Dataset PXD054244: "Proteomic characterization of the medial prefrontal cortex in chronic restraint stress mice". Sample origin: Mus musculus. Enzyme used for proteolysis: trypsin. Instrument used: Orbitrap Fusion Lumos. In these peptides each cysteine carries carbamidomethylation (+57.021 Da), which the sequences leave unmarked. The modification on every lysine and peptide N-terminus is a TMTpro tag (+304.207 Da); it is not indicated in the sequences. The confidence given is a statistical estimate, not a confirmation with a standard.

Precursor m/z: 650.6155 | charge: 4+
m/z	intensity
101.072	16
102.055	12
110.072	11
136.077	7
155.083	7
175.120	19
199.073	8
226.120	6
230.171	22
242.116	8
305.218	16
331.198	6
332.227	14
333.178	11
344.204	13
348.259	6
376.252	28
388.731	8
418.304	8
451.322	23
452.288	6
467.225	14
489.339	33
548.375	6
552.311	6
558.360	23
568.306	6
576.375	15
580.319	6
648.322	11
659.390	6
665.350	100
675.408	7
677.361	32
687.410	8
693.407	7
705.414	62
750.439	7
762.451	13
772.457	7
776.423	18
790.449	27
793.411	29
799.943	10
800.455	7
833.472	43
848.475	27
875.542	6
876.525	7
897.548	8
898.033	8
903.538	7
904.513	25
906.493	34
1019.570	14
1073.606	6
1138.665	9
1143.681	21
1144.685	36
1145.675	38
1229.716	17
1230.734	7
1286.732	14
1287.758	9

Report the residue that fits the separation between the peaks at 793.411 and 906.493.
The separation is 113.082, consistent with leucine or isoleucine (L/I) at residue mass 113.084.

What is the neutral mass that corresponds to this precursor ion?
The neutral mass is 2598.433 Da, from (m/z − 1.00728) × 4.

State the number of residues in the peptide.
Residues: 23.

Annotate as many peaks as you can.
665.350 y5 | 705.414 b4 | 833.472 b6 | 906.493 y7 | 489.339 b2 | 793.411 y6 | 376.252 b1 | 848.475 y16++ | 904.513 b7 | 558.360 b3-H2O | 175.120 y1 | 1229.716 y10 | 101.072 immonium Q | 305.218 tag ion | 576.375 b3 | 1286.732 y11 | 1019.570 y8 | 467.225 int. PPGSAG | 102.055 immonium E | 333.178 y5++ | 648.322 y5-NH3 | 110.072 immonium H | 799.943 y15++ | 242.116 int. PGS | 687.410 b4-H2O | 155.083 int. PG | 548.375 a3 | 348.259 a1 | 452.288 int. LLQP | 226.120 int. QP

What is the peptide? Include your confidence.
{"AISEAGAPPGSAGPLLLQPQQHR": "99%"}

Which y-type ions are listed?
y1, y5, y6, y7, y8, y10, y11, y15 and y16.